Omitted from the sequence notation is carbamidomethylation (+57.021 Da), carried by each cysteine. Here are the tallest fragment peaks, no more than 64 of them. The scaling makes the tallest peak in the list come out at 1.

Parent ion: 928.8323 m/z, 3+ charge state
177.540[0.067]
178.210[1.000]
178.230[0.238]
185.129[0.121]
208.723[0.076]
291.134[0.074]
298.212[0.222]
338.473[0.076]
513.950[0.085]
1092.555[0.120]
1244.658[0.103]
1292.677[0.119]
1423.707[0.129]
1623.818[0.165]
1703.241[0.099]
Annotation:
ion	m/z
b3	298.212
y13	1623.818
y11	1423.707
b2	185.129
y8	1092.555
y10	1292.677
First choice: ALLLPDYYLVTVMLSGIK[GG]CPTFR, 90%
Molecular formula: C129H206N30O34S2; Calculated mass: 2783.4754 Da; Error: -0.1 ppm; Explained intensity: 33%; Backbone bonds with an ion: 6 of 22; Protein match: Staphylococcal nuclease domain-containing protein 1 (SND1, Q7KZF4); Residues the ladder does not order: A1-L2, L4-V10, T11-V12, L14-S15, G16-R23

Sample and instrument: The specimen is from Homo sapiens. The sample: strain: HEK293T; material: cells; genotype: mysterin RING finger mutant (H4014N) overexpression; extract: K-ε-GG ubiquitin remnant peptide enrichment. Digested with trypsin. Setup: Orbitrap Fusion Lumos, HCD.